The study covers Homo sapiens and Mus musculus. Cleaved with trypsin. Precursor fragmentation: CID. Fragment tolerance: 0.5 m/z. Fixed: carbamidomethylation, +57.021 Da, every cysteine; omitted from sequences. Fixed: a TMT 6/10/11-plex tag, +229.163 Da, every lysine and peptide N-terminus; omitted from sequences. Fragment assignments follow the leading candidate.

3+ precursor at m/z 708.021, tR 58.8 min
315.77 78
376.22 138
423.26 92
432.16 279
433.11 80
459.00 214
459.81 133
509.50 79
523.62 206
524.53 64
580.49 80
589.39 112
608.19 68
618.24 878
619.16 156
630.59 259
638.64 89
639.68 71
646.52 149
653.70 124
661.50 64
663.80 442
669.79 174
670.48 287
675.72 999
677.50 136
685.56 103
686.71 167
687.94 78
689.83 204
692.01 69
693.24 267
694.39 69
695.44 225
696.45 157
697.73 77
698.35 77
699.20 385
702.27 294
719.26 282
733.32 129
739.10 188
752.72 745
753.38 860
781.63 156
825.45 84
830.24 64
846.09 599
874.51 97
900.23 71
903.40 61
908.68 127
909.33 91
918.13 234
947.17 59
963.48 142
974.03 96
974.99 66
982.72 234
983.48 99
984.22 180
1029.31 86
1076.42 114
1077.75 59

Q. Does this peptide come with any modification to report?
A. No modification to report.

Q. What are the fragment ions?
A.
432.16 → y4
433.11 → y4 M+1
580.49 → b8++
618.24 → y6
619.16 → y6 M+1
646.52 → b4
695.44 → b10++
702.27 → prec-H2O+++
733.32 → y7
739.10 → y13++
752.72 → b11++
781.63 → b12++
846.09 → b13++
874.51 → b14++
903.40 → y16++
918.13 → b15++
963.48 → y9
1076.42 → y10

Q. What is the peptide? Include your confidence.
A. SLSERDELTEDGEGSIR
Conf.: confident

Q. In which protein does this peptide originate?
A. SH3 and cysteine-rich domain-containing protein 2 (STAC2, Q6ZMT1, Homo sapiens), residues 232 to 248 (shared; other genes: 1).

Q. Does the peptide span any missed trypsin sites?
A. Yes, 1; the enzyme did not cut after R5.

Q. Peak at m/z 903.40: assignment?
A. At m/z 903.40 the ion is y16++, which denotes the last 16 residues (LSERDELTEDGEGSIR), charge 2+.

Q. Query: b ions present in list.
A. b4, b8, b10, b11, b12, b13, b14 and b15.